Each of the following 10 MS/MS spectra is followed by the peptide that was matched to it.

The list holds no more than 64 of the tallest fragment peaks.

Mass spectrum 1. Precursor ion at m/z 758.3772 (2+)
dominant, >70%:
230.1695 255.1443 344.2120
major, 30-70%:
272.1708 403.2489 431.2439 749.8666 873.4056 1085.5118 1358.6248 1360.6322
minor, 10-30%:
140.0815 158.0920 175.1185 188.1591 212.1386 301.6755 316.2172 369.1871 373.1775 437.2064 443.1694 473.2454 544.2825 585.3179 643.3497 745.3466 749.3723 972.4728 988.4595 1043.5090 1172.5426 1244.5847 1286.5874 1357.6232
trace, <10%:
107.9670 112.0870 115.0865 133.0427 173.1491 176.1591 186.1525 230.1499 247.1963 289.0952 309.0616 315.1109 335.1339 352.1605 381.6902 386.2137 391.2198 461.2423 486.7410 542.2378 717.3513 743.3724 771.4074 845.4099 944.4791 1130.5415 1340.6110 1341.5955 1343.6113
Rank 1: [TMT6plex]-NSPGC[Carbamidomethyl]QVASNPR [99%]
Chemical formula: C58[13C]4H103N20[15N]O21S; From protein: 5'-3' exoribonuclease 2 (Xrn2, Q9DBR1); Stretches of unproven order: none
Annotation:
y1: 175.1185
y2: 272.1708
y3: 386.2137
y4: 473.2454
y5: 544.2825
y6: 643.3497
y7: 771.4074
y9: 988.4595
y10: 1085.5118
y11: 1172.5426
b1: 344.2120
b2: 431.2439
b4: 585.3179
b5: 745.3466
b6: 873.4056
b7: 972.4728
b8: 1043.5090
b9: 1130.5415
b10: 1244.5847
y1-NH3: 158.0920
y2-NH3: 255.1443
y3-NH3: 369.1871
a1: 316.2172
a2: 403.2489
a5: 717.3513
a6: 845.4099
a7: 944.4791
precursor-H2O²⁺: 749.3723
precursor-NH3²⁺: 749.8666
internal C[Carbamidomethyl]Q: 289.0952
internal PGC[Carbamidomethyl]: 315.1109
internal PGC[Carbamidomethyl]Q: 443.1694
internal PGC[Carbamidomethyl]QV: 542.2378
imm(R-NH3): 112.0870
imm(C(cam)): 133.0427
cleaved tag: 230.1695

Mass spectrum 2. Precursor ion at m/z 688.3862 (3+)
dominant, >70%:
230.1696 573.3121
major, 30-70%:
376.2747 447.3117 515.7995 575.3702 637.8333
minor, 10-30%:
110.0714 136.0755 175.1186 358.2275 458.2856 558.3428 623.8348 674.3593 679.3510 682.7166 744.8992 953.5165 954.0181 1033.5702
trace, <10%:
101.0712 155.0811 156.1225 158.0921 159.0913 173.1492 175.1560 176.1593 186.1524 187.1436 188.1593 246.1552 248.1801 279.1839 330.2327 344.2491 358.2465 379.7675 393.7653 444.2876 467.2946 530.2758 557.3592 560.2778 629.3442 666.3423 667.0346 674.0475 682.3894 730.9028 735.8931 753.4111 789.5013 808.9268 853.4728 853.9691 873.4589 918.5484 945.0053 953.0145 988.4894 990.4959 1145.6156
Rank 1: [TMT6plex]-QK[TMT6plex]AEDDETLQAK[TMT6plex] [99%]
Chemical formula: C80[13C]12H154N19[15N]3O30; From protein: Treacle protein (Tcof1, O08784); Stretches of unproven order: T8-L9
Annotation:
y1: 376.2747
y2: 447.3117
y3: 575.3702
y5: 789.5013
y6: 918.5484
y7: 1033.5702
y11²⁺: 853.4728
b1: 358.2275
b2²⁺: 358.2465
b3²⁺: 393.7653
b4²⁺: 458.2856
b5²⁺: 515.7995
b6: 1145.6156
b6²⁺: 573.3121
b7²⁺: 637.8333
b9²⁺: 744.8992
b10²⁺: 808.9268
y3-H2O: 557.3592
y3-NH3: 558.3428
b8-H2O²⁺: 679.3510
b9-H2O²⁺: 735.8931
a1: 330.2327
precursor-H2O³⁺: 682.3894
precursor-NH3³⁺: 682.7166
imm(Q): 101.0712
cleaved tag: 230.1696
y11²⁺+i: 853.9691

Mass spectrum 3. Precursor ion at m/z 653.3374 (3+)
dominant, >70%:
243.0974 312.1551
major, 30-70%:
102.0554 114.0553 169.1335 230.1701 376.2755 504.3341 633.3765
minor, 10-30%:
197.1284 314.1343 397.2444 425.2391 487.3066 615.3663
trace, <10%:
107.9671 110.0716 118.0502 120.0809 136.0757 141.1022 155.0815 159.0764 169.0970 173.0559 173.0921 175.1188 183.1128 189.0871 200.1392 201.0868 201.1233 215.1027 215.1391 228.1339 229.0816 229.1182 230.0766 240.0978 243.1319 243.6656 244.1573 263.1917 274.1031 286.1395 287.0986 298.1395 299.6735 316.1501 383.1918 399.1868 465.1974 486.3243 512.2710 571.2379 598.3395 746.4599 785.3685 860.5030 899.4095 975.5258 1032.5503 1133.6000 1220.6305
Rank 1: [Acetyl]-AEAPVDLSTGDNLEQK[TMT6plex] [90%]
Chemical formula: C80[13C]4H137N20[15N]O32; From protein: Z-DNA-binding protein 1 (Zbp1, Q9QY24); Stretches of unproven order: P4-L7
Annotation:
y1: 376.2755
y2: 504.3341
y3: 633.3765
y4: 746.4599
y5: 860.5030
y6: 975.5258
y7: 1032.5503
y8: 1133.6000
y9: 1220.6305
b1: 114.0553
b2: 243.0974
b3: 314.1343
y2-H2O: 486.3243
y2-NH3: 487.3066
y2-NH3²⁺: 244.1573
y3-H2O: 615.3663
a2: 215.1027
a3: 286.1395
internal AP-CO: 141.1022
internal TG: 159.0764
internal AP: 169.0970
internal PV-CO: 169.1335
internal GD: 173.0559
internal EA-CO: 173.0921
internal LS-H2O: 183.1128
internal ST: 189.0871
internal PV: 197.1284
internal NL-CO: 200.1392
internal EA: 201.0868
internal LS: 201.1233
internal LE-CO: 215.1391
internal NL: 228.1339
internal DL: 229.1182
internal DN: 230.0766
internal LE: 243.1319
internal TGD: 274.1031
internal GDN: 287.0986
internal EAP: 298.1395
internal PVD: 312.1551
internal DLS: 316.1501
internal APVD: 383.1918
internal PVDL: 425.2391
internal PVDLS: 512.2710
imm(E): 102.0554
cleaved tag: 230.1701

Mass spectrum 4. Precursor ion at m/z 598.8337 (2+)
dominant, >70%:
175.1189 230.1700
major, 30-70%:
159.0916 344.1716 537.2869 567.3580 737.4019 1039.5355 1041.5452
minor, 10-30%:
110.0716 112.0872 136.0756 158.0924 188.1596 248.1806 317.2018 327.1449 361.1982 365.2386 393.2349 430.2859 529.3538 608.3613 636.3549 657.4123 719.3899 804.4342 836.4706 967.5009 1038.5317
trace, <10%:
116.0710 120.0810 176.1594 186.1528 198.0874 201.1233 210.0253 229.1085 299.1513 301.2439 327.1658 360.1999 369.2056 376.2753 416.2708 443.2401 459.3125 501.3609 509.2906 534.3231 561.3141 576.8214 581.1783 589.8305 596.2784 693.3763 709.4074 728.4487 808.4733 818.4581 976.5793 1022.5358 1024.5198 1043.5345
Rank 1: [TMT6plex]-YGSVTVWR [99%]
Chemical formula: C53[13C]4H86N13[15N]O14; From protein: Serine/threonine-protein phosphatase 4 catalytic subunit (Ppp4c, P97470); Stretches of unproven order: G2-S3
Annotation:
y1: 175.1189
y2: 361.1982
y4: 561.3141
y7: 804.4342
b1: 393.2349
b3: 537.2869
b4: 636.3549
b5: 737.4019
b6: 836.4706
y1-NH3: 158.0924
y2-NH3: 344.1716
y3-NH3: 443.2401
b5-H2O: 719.3899
b6-H2O: 818.4581
a1: 365.2386
a3: 509.2906
a4: 608.3613
a5: 709.4074
a6: 808.4733
precursor-H2O²⁺: 589.8305
internal VT: 201.1233
imm(R-NH3): 112.0872
imm(Y): 136.0756
imm(W): 159.0916
cleaved tag: 230.1700

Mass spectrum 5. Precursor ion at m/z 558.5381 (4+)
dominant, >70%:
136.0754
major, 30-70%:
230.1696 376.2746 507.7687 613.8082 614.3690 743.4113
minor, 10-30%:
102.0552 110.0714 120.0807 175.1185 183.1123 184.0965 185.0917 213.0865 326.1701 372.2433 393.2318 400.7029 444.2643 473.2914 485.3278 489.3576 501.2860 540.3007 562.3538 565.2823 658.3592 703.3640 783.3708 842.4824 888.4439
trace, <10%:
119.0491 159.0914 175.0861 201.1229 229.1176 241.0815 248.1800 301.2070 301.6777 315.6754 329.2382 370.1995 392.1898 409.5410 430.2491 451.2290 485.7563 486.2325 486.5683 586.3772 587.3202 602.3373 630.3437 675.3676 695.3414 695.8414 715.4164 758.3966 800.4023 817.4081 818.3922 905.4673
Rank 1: [TMT6plex]-AALEEVYPDLTPEENRR [99%]
Chemical formula: C94[13C]4H156N25[15N]O33; From protein: 5'-3' exoribonuclease 2 (Xrn2, Q9DBR1); Stretches of unproven order: P12-R16
Annotation:
y1: 175.1185
y6: 800.4023
y6²⁺: 400.7029
y7²⁺: 451.2290
y8²⁺: 507.7687
y9²⁺: 565.2823
y10²⁺: 613.8082
y10³⁺: 409.5410
y11²⁺: 695.3414
b1: 301.2070
b2: 372.2433
b3: 485.3278
b4: 614.3690
b5: 743.4113
b6: 842.4824
y6-NH3: 783.3708
y6-NH3²⁺: 392.1898
a4: 586.3772
a5: 715.4164
internal PD-CO: 185.0917
internal EV-CO: 201.1229
internal PD: 213.0865
internal EV: 229.1176
internal PDL: 326.1701
imm(E): 102.0552
imm(Y): 136.0754
cleaved tag: 230.1696
y11²⁺+i: 695.8414

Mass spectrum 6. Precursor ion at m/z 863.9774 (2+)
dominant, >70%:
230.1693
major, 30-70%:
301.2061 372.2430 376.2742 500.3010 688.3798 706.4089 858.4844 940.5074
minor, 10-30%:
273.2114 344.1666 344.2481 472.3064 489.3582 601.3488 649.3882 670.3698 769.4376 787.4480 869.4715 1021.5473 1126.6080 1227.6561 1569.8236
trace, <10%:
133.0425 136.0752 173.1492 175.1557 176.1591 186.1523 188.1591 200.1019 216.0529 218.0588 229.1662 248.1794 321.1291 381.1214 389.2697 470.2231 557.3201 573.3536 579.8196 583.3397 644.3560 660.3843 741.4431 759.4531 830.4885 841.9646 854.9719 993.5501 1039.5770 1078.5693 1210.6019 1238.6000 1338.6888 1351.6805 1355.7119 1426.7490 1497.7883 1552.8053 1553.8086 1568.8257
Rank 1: [TMT6plex]-AAQTSVAYGC[Carbamidomethyl]IK[TMT6plex] [99%]
Chemical formula: C70[13C]8H129N17[15N]2O22S; From protein: Arginine--tRNA ligase, cytoplasmic (Rars1, Q9D0I9); Stretches of unproven order: none
Annotation:
y1: 376.2742
y2: 489.3582
y3: 649.3882
y4: 706.4089
y5: 869.4715
y6: 940.5074
y7: 1039.5770
y8: 1126.6080
y9: 1227.6561
y10: 1355.7119
y11: 1426.7490
b1: 301.2061
b2: 372.2430
b3: 500.3010
b4: 601.3488
b5: 688.3798
b6: 787.4480
b7: 858.4844
b8: 1021.5473
b9: 1078.5693
b10: 1238.6000
b11: 1351.6805
y10-NH3: 1338.6888
b4-H2O: 583.3397
b5-H2O: 670.3698
b6-H2O: 769.4376
a1: 273.2114
a2: 344.2481
a3: 472.3064
a4: 573.3536
a5: 660.3843
a6: 759.4531
a7: 830.4885
a8: 993.5501
a10: 1210.6019
precursor-H2O²⁺: 854.9719
internal AQ: 200.1019
internal GC[Carbamidomethyl]: 218.0588
internal YGC[Carbamidomethyl]: 381.1214
imm(C(cam)): 133.0425
imm(Y): 136.0752
cleaved tag: 230.1693

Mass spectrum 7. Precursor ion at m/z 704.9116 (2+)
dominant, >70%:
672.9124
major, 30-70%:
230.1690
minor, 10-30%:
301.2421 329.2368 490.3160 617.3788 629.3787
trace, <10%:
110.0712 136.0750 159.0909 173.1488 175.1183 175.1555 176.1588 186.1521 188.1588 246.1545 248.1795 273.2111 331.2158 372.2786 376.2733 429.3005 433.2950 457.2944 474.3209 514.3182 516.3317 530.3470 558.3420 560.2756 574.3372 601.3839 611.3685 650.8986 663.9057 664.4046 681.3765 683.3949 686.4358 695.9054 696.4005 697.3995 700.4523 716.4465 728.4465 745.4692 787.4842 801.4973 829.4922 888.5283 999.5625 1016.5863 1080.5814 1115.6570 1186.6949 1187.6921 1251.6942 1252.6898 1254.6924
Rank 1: [TMT6plex]-VQTAVTM[Oxidation]GK[TMT6plex] [99%]
Chemical formula: C55[13C]8H111N13[15N]2O18S; Stretches of unproven order: none
Annotation:
y1: 376.2733
y2: 433.2950
y4: 681.3765
y8: 1080.5814
b1: 329.2368
b2: 457.2944
b3: 558.3420
b4: 629.3787
b5: 728.4465
b6: 829.4922
y3-CH4SO: 516.3317
y4-CH4SO: 617.3788
y5-CH4SO: 716.4465
y6-CH4SO: 787.4842
y7-CH4SO: 888.5283
y8-CH4SO: 1016.5863
b4-H2O: 611.3685
a1: 301.2421
a2: 429.3005
a3: 530.3470
a4: 601.3839
a5: 700.4523
a6: 801.4973
precursor-CH4SO²⁺: 672.9124
precursor-H2O²⁺: 695.9054
precursor-NH3²⁺: 696.4005
cleaved tag: 230.1690

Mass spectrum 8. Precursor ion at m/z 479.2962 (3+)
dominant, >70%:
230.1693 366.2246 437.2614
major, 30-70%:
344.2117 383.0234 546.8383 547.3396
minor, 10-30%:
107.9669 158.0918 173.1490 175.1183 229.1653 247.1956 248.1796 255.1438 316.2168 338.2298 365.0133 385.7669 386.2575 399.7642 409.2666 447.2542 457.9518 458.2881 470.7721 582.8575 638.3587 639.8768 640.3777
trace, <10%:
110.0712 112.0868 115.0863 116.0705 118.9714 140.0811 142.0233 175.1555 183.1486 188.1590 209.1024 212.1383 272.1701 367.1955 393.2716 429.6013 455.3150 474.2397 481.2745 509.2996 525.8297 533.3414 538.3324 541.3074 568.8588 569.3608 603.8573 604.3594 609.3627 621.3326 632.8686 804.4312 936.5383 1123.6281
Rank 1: [TMT6plex]-NPK[TMT6plex]PPTAPR [99%]
Chemical formula: C59[13C]8H112N16[15N]2O16; From protein: Histone acetyltransferase KAT2A (Kat2a, Q9JHD2); Stretches of unproven order: P2-K3, P5-T6
Annotation:
y1: 175.1183
y2: 272.1701
y5: 541.3074
y6: 638.3587
y8²⁺: 546.8383
b1: 344.2117
b3²⁺: 399.7642
b6²⁺: 547.3396
b7²⁺: 582.8575
y1-NH3: 158.0918
y2-NH3: 255.1438
y6-NH3: 621.3326
b6-H2O²⁺: 538.3324
a1: 316.2168
internal PPTA: 367.1955
imm(R-NH3): 112.0868
cleaved tag: 230.1693

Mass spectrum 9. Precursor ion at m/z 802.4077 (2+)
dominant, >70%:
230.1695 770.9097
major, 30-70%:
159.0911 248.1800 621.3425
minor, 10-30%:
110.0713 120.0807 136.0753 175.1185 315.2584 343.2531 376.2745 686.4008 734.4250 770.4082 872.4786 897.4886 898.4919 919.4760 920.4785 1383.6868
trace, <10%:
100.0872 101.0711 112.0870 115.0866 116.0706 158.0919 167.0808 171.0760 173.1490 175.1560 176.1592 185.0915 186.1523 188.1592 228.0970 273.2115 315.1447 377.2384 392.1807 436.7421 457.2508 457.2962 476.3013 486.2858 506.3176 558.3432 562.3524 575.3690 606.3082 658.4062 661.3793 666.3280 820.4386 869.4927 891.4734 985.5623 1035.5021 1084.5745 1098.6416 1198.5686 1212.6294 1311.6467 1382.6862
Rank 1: [TMT6plex]-LYDLYWQAM[Oxidation]R [99%]
Chemical formula: C72[13C]4H111N16[15N]O19S; From protein: Myb-binding protein 1A (Mybbp1a, Q7TPV4); Stretches of unproven order: W6-M9
Annotation:
y1: 175.1185
b1: 343.2531
b2: 506.3176
b3: 621.3425
b4: 734.4250
b5: 897.4886
y1-NH3: 158.0919
y4-CH4SO: 457.2508
y7-CH4SO: 919.4760
a1: 315.2584
a5: 869.4927
precursor-CH4SO²⁺: 770.4082
internal YDL: 392.1807
imm(Q): 101.0711
imm(R-NH3): 112.0870
imm(Y): 136.0753
imm(W): 159.0911
cleaved tag: 230.1695
b5+i: 898.4919

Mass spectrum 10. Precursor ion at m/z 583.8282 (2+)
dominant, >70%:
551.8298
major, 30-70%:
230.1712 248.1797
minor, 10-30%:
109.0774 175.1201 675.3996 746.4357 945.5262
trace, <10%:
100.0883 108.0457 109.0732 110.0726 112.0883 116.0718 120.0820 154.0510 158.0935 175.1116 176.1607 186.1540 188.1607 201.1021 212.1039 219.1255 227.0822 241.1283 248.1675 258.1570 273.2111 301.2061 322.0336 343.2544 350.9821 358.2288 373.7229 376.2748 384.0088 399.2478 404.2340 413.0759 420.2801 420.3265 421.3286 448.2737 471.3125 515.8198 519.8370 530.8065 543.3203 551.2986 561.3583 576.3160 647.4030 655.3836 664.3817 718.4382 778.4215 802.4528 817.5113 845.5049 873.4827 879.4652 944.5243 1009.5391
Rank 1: [TMT6plex]-AFLNAVM[Oxidation]R [99%]
Chemical formula: C49[13C]4H88N13[15N]O13S; From protein: Chromodomain helicase DNA binding protein 3 (Chd3, B1AR17); Stretches of unproven order: none
Annotation:
y1: 175.1201
b1: 301.2061
b2: 448.2737
b3: 561.3583
b4: 675.3996
b5: 746.4357
b6: 845.5049
y1-NH3: 158.0935
y2-CH4SO: 258.1570
y6-CH4SO: 655.3836
y7-CH4SO: 802.4528
a1: 273.2111
a2: 420.2801
a4: 647.4030
a5: 718.4382
a6: 817.5113
precursor-CH4SO²⁺: 551.8298
imm(F): 120.0820
cleaved tag: 230.1712

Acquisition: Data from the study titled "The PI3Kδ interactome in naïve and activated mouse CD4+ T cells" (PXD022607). In terms of species, the sample is from Mus musculus. Streptavidin pull-down of p110δ-AviTag or control from lysates; in-gel trypsin digestion; TMT10plex labelling; high-pH reversed-phase fractionation; nLC-MS/MS on Q Exactive Plus with HCD. Recorded for this sample: material: CD4+ T cell blasts; extract: streptavidin affinity purification; mixed: p110δ-AviTag vs control pull-down, unstimulated vs TCR-stimulated. Enzyme used for proteolysis: trypsin. Instrument and fragmentation method: Q Exactive Plus, HCD.